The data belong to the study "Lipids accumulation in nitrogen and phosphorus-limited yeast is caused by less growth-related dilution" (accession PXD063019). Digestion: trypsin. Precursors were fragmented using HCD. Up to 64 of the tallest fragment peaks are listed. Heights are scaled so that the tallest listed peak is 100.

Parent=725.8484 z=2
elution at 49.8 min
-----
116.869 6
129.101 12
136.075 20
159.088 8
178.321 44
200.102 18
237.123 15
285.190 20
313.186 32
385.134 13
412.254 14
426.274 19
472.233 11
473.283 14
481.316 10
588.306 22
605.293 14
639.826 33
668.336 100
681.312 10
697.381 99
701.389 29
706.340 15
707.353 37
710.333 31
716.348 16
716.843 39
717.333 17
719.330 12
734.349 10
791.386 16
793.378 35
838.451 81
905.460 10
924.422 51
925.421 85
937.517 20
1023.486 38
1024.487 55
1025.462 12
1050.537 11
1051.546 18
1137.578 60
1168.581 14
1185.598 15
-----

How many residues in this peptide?
13 residues in total.

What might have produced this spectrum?
DGPDEVHLDQLGR
Confidence in the match: very strong
Next best: none in contention

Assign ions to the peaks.
mz,ion
385.134,b4
473.283,y4
588.306,y5
639.826,y11 2+
668.336,y12 2+
701.389,y6
716.843,parent-H2O 2+
717.333,parent-NH3 2+
838.451,y7
937.517,y8

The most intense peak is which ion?
The ion y12 2+ accounts for m/z 668.336: the last 12 residues (GPDEVHLDQLGR), charge 2+.

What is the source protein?
RHTO0S05e10682g1_1 (RHTO0S_05e10682g, A0A061ATS0, Rhodotorula toruloides), residues 412 to 424; it is shared, with other genes numbering 2.

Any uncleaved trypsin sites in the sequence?
Missed sites: 0.

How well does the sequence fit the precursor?
Error in ppm: -1.8 (calculated m/z 725.8497).